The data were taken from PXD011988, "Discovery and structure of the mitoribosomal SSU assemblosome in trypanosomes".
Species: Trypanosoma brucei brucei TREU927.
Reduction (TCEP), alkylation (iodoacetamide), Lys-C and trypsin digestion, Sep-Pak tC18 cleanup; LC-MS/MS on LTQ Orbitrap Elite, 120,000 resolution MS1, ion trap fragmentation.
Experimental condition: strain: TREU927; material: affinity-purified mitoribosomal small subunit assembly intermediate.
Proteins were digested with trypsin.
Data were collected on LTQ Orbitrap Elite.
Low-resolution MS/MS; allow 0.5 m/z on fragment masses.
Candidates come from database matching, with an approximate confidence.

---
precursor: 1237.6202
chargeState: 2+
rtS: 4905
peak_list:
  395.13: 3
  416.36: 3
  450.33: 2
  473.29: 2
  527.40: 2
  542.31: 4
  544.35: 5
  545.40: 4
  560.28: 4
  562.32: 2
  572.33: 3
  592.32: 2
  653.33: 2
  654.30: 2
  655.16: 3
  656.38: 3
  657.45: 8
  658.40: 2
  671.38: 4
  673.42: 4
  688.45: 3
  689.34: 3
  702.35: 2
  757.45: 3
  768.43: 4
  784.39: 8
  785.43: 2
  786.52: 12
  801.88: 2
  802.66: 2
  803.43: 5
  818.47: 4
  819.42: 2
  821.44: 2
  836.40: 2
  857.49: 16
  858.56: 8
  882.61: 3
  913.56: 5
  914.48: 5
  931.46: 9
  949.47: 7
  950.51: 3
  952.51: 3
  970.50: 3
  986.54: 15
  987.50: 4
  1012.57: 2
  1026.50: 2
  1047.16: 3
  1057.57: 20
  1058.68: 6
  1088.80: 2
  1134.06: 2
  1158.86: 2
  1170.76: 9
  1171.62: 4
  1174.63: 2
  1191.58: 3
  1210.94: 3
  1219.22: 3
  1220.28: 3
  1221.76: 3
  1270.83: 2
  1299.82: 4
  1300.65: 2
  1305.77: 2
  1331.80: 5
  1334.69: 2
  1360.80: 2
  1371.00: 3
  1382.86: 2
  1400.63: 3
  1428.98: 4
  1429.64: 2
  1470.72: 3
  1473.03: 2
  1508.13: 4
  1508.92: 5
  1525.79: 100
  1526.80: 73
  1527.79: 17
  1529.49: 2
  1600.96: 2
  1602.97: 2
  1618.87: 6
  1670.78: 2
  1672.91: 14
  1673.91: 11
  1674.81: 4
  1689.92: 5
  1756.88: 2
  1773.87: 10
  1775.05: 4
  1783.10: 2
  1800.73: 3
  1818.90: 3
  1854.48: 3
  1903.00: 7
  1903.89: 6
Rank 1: IEESLETFPEELAEAELQLQR
How sure: 99%
Runners-up: nothing close
Modifications: none | Elemental formula: C108H172N26O40 | Monoisotopic mass: 2473.2224 Da | Mass error: +1.4 ppm | Intensity explained: 65% | Backbone bonds with an ion: 12 of 20 | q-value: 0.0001 | Organism: Trypanosoma brucei | Measured neutral mass: 2473.226 Da | Order not shown by the fragments: I1-L5, P9-E10, L17-Q18, L19-R21
What each peak is: {"416.36": "y3", "572.33": "b5", "657.45": "y5", "658.40": "y5 isotope", "673.42": "a6", "768.43": "y6-H2O", "784.39": "b7-H2O", "785.43": "b7-H2O isotope", "786.52": "y6", "857.49": "y7", "858.56": "y7 isotope", "931.46": "b8-H2O", "949.47": "b8", "950.51": "b8 isotope", "986.54": "y8", "987.50": "y8 isotope", "1057.57": "y9", "1058.68": "y9 isotope", "1170.76": "y10", "1171.62": "y10 isotope", "1299.82": "y11", "1300.65": "y11 isotope", "1470.72": "b13-H2O", "1525.79": "y13", "1526.80": "y13 isotope", "1670.78": "b15-H2O", "1672.91": "y14", "1673.91": "y14 isotope", "1773.87": "y15", "1775.05": "y15 isotope", "1903.00": "y16", "1903.89": "y16 isotope"}